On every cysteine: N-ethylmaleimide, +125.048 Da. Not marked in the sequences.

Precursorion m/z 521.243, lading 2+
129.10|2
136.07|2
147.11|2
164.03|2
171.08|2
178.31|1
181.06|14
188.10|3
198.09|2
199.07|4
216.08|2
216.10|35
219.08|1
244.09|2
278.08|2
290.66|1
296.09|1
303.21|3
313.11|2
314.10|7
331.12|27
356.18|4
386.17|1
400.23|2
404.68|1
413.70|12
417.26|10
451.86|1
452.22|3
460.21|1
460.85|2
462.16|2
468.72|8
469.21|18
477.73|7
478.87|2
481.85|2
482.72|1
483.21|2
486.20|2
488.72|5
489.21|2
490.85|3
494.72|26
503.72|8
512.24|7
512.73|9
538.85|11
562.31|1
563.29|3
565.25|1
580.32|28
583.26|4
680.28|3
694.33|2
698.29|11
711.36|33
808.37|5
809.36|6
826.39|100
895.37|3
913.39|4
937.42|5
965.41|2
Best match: SQDMYNRK 0.99
Theoretical neutral mass: 1040.4709 Da | Explained intensity: 74% | Neutral mass: 1040.471 Da | Cleavage: one end was not made by the enzyme
Peak identities:
129.10	y1-H2O
136.07	immonium Y
147.11	y1
188.10	a2
198.09	b2-H2O
199.07	b2-NH3
216.10	b2
244.09	internal QD
290.66	y4++
303.21	y2
313.11	b3-H2O
314.10	b3-NH3
331.12	b3
356.18	y5++
400.23	y3-NH3
413.70	y6++
417.26	y3
462.16	b4
468.72	y7-H2O++
469.21	y7-NH3++
477.73	y7++
512.24	precursor-H2O++
512.73	precursor-NH3++
562.31	y4-H2O
563.29	y4-NH3
565.25	internal MYNR
580.32	y4
694.33	y5-NH3
711.36	y5
808.37	y6-H2O
809.36	y6-NH3
826.39	y6
895.37	b7
937.42	y7-NH3

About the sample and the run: The study's record names Yarrowia lipolytica and Rhodotorula toruloides. The sample: strain: IFO0880; material: cells; method: label-free data-dependent acquisition, Orbitrap Fusion Lumos. Proteolysis: trypsin. The peptide ions were fragmented by HCD.